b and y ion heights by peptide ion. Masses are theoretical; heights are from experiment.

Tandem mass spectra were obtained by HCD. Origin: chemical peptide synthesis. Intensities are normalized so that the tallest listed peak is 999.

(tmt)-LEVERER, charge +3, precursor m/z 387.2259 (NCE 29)
175.119, 539 "y1"; 230.635, 380 "y3^2"; 304.162, 190 "y2"; 343.254, 390 "b1"; 344.690, 929 "y5^2"
409.212, 140 "y6^2"; 428.758, 80 "b5^2"; 472.297, 999 "b2"; 493.279, 250 "b6^2"; 571.365, 320 "b3"
700.408, 150 "b4"

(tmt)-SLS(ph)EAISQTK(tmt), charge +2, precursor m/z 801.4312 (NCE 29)
317.202, 470 "b1"; 376.276, 999 "y1"; 430.286, 460 "b2"; 477.323, 370 "y2"; 605.382, 180 "y3"
692.414, 769 "y4"; 726.327, 50 "b4"; 797.364, 200 "b5"; 805.498, 390 "y5"; 876.535, 290 "y6"
910.448, 210 "b6"; 1005.578, 270 "y7"; 1172.576, 60 "y8"

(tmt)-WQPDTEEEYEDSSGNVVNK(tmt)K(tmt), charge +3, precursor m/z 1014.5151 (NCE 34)
376.276, 320 "y1"; 416.250, 569 "b1"; 424.292, 80 "y3^2"; 473.826, 70 "y4^2"; 523.360, 90 "y5^2"
544.308, 999 "b2"; 608.893, 210 "y7^2"; 652.409, 70 "y8^2"; 695.925, 779 "y9^2"; 733.534, 100 "y2"
753.438, 110 "y10^2"; 756.388, 470 "b4"; 847.577, 390 "y3"; 946.645, 390 "y4"; 986.478, 130 "b6"
1045.713, 100 "y5"; 1115.521, 230 "b7"; 1143.579, 120 "y16^2"; 1216.778, 80 "y7"; 1244.563, 290 "b8"
1249.619, 490 "y18^2"

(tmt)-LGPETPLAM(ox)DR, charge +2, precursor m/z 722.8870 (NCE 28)
175.119, 888 "y1"; 343.254, 999 "b1"; 400.276, 555 "b2"; 626.371, 333 "b4"; 718.355, 111 "y6"
727.419, 333 "b5"; 819.403, 222 "y7"; 937.556, 111 "b7"; 1008.593, 111 "b8"; 1045.498, 111 "y9"
1102.520, 333 "y10"; 1270.655, 222 "b10"

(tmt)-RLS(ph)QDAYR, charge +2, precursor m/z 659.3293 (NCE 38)
175.119, 529 "y1"; 338.182, 70 "y2"; 386.271, 260 "b1"; 409.219, 999 "y3"; 455.223, 50 "b5^2"
490.742, 40 "b6^2"; 499.355, 60 "b2"; 572.273, 20 "b7^2"; 652.305, 110 "y5"; 909.439, 40 "b5"

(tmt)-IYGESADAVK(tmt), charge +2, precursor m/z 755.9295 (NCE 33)
343.254, 809 "b1"; 376.276, 699 "y1"; 475.344, 190 "y2"; 506.318, 340 "b2"; 546.381, 999 "y3"
563.339, 110 "b3"; 661.408, 160 "y4"; 692.382, 330 "b4"; 732.445, 150 "y5"; 779.414, 160 "b5"
819.477, 340 "y6"; 850.451, 140 "b6"; 948.520, 80 "y7"; 965.478, 799 "b7"; 1005.541, 410 "y8"
1036.515, 340 "b8"; 1135.583, 330 "b9"; 1168.605, 869 "y9"

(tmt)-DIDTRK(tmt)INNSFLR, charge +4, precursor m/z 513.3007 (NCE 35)
175.119, 60 "y1"; 345.197, 40 "b1"; 458.281, 20 "b2"; 493.298, 999 "y10^3"; 510.300, 20 "b9^3"
522.303, 30 "y4"; 539.310, 20 "b10^3"; 569.335, 30 "y12^3"; 573.308, 390 "b3"; 588.333, 20 "b11^3"
610.869, 20 "y8^2"; 626.028, 20 "b12^3"; 636.346, 20 "y5"; 750.389, 10 "y6"

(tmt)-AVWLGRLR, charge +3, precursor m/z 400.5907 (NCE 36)
175.119, 599 "y1"; 251.166, 40 "y4^2"; 288.203, 190 "y2"; 301.207, 410 "b1"; 307.708, 40 "y5^2"
400.276, 999 "b2"; 400.748, 120 "y6^2"; 444.304, 20 "y3"; 450.282, 140 "y7^2"; 456.784, 120 "b6^2"
501.326, 120 "y4"; 586.355, 390 "b3"; 614.410, 100 "y5"; 699.439, 40 "b4"; 756.461, 30 "b5"
800.489, 80 "y6"; 899.557, 20 "y7"

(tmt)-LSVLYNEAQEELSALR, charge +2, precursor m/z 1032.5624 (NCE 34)
175.119, 490 "y1"; 288.203, 80 "y2"; 343.254, 959 "b1"; 359.240, 90 "y3"; 430.286, 789 "b2"
446.272, 170 "y4"; 529.355, 979 "b3"; 559.356, 310 "y5"; 642.439, 999 "b4"; 688.399, 270 "y6"
805.502, 410 "b5"; 817.441, 90 "y7"; 919.545, 210 "b6"; 945.500, 150 "y8"; 1016.537, 360 "y9"
1048.588, 270 "b7"; 1119.625, 150 "b8"; 1145.580, 90 "y10"; 1247.683, 50 "b9"; 1259.623, 220 "y11"
1376.726, 50 "b10"; 1422.686, 270 "y12"; 1505.769, 50 "b11"; 1535.770, 160 "y13"; 1634.838, 50 "y14"
1721.870, 120 "y15"

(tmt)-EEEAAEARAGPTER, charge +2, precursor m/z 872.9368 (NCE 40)
175.119, 999 "y1"; 304.162, 90 "y2"; 359.213, 639 "b1"; 429.233, 190 "y8^2"; 488.255, 509 "b2"
502.262, 100 "y4"; 529.273, 70 "y10^2"; 558.280, 170 "b8^2"; 559.283, 290 "y5"; 564.791, 250 "y11^2"
617.298, 619 "b3"; 622.309, 50 "b10^2"; 629.313, 150 "y12^2"; 630.321, 360 "y6"; 688.335, 460 "b4"
693.834, 220 "y13^2"; 759.372, 559 "b5"; 785.881, 390 "b13^2"; 857.459, 170 "y8"; 888.415, 739 "b6"
959.452, 220 "b7"; 1115.553, 100 "b8"; 1243.612, 50 "b10"; 1386.661, 90 "y13"; 1570.755, 220 "b13"

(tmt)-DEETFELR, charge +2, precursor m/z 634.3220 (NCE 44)
175.119, 999 "y1"; 288.203, 689 "y2"; 345.197, 300 "b1"; 417.246, 30 "y3"; 474.240, 190 "b2"
564.314, 20 "y4"; 603.282, 250 "b3"; 665.362, 50 "y5"; 704.330, 200 "b4"; 794.404, 20 "y6"
851.398, 60 "b5"; 923.447, 60 "y7"; 980.441, 40 "b6"

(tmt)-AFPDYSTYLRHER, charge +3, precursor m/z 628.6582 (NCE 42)
175.119, 869 "y1"; 221.114, 10 "y3^2"; 299.164, 10 "y4^2"; 301.207, 709 "b1"; 304.162, 110 "y2"
355.706, 30 "y5^2"; 437.238, 40 "y6^2"; 441.220, 290 "y3"; 448.276, 909 "b2"; 487.762, 20 "y7^2"
545.328, 20 "b3"; 597.322, 20 "y4"; 612.810, 440 "y9^2"; 660.355, 999 "b4"; 670.323, 30 "y10^2"
718.849, 110 "y11^2"; 722.377, 20 "b10^2"; 792.384, 40 "y12^2"; 823.419, 90 "b5"; 855.428, 10 "b12^2"
873.469, 10 "y6"; 910.451, 50 "b6"; 1011.498, 40 "b7"

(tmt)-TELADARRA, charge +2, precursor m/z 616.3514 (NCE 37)
246.156, 185 "y2"; 331.218, 98 "b1"; 460.260, 217 "b2"; 473.294, 543 "y4"; 493.777, 87 "b7^2"
571.828, 999 "b8^2"; 573.345, 141 "b3"; 644.382, 141 "b4"; 759.409, 869 "b5"; 772.442, 65 "y7"
830.446, 87 "b6"; 986.547, 87 "b7"